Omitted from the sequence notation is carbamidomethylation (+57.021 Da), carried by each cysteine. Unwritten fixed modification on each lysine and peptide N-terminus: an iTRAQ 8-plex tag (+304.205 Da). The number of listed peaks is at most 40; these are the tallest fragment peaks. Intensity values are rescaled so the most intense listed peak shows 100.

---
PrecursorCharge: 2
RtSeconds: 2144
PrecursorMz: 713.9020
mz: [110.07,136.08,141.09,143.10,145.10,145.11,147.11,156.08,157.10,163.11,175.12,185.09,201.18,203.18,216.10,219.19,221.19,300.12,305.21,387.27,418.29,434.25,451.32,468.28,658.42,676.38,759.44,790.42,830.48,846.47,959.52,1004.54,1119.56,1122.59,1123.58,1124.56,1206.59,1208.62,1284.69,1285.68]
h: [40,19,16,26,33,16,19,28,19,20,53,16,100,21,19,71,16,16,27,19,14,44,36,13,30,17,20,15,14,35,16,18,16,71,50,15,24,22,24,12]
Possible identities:
1. YEGDTGLIVR | very likely
Mods: only the fixed ones
Formula: C56[13C]7H103N16[15N]O20
Cleavages seen: 5 of 9
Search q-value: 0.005
Protein: Transcription elongation factor SPT5 (C7M84_000879, A0A423TV89)
Location: 441-450
Observed mass: 1425.789 Da
Residues the ladder does not order: G3-D4, T5-L7, I8-V9
Assigned peaks:
136.08: imm. Y
175.12: y1
387.27: y3
468.28: b1
658.42: y6
830.48: y8
959.52: y9

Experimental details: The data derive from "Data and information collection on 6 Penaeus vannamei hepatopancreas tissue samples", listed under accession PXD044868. In terms of species, the sample is from Penaeus vannamei. The digestion used trypsin. Spectra from Q Exactive HF.